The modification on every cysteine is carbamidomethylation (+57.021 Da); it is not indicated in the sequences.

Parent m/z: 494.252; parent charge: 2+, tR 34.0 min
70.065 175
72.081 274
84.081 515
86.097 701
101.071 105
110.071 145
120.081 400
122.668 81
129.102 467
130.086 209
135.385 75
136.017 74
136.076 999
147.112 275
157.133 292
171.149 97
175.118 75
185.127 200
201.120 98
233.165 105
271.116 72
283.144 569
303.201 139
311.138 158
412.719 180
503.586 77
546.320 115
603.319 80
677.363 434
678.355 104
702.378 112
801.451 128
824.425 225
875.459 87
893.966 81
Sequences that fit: {"YFMKDGVK": 0.99}
Chemical formula: C46H70N10O12S
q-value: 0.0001
Protein match: FeS assembly protein SufD (BATR1942_14265, A0ABM5M137)
Assigned peaks:
y1: 147.11
y3: 303.20
y5: 546.32
y6: 677.36
y7: 824.43
y7(2+): 412.72
b2: 311.14
y1-H2O: 129.10
y1-NH3: 130.09
a2: 283.14
imm(V): 72.08
imm(K-NH3): 84.08
imm(F): 120.08
imm(Y): 136.08

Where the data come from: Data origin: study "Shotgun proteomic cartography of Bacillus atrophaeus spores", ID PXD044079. Taxon: Bacillus atrophaeus ATCC 9372. Protein cleavage by trypsin. The mass spectrometer used for acquisition was Q Exactive HF.